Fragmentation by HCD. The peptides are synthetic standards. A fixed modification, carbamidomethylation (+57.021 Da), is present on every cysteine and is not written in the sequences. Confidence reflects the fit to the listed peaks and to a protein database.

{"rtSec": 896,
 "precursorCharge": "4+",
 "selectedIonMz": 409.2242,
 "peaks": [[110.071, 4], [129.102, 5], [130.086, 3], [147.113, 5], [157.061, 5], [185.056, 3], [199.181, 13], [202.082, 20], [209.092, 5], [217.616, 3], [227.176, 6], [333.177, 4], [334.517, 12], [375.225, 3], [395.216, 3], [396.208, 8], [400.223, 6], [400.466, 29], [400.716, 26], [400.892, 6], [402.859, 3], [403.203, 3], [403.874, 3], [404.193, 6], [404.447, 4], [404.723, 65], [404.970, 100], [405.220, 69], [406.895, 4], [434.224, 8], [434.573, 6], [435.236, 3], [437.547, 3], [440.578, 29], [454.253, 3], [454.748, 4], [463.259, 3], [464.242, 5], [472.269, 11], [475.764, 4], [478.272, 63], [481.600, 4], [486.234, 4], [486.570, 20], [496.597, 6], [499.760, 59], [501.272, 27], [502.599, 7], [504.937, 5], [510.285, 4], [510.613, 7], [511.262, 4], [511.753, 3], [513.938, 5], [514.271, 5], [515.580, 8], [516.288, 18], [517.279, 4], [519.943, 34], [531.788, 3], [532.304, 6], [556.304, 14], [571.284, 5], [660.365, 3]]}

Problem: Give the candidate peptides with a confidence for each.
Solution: {"SNLTRHQLIHTGEK": "99%"}

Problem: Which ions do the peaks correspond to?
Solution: {"immonium H": 110.071, "y1-H2O": 129.102, "y1-NH3": 130.086, "y1": 147.113, "b2-NH3": 185.056, "int(LI-CO)": 199.181, "b2": 202.082, "y4++": 217.616, "int(LI)": 227.176, "y3": 333.177, "int(TRH)": 395.216, "b10+++": 400.892, "prec-H2O++++": 404.723, "prec-NH3++++": 404.970, "prec-NH3++++ isotope": 405.220, "y10+++": 406.895, "y4": 434.224, "b11+++": 434.573, "y11+++": 440.578, "y8-H2O++": 454.253, "y8-NH3++": 454.748, "y8++": 463.259, "b8++": 475.764, "y12+++": 478.272, "b13+++": 496.597, "y13+++": 516.288, "y9++": 531.788, "b9++": 532.304, "y5": 571.284, "y11++": 660.365}

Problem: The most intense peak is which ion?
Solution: m/z 404.970 is due to prec-NH3++++, that is, the whole peptide after loss of ammonia.

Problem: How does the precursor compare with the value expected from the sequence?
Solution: From the calculated m/z, 409.2247, an error of -1.2 ppm follows.

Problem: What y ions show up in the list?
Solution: y1, y3, y4, y5, y8, y9, y10, y11, y12 and y13.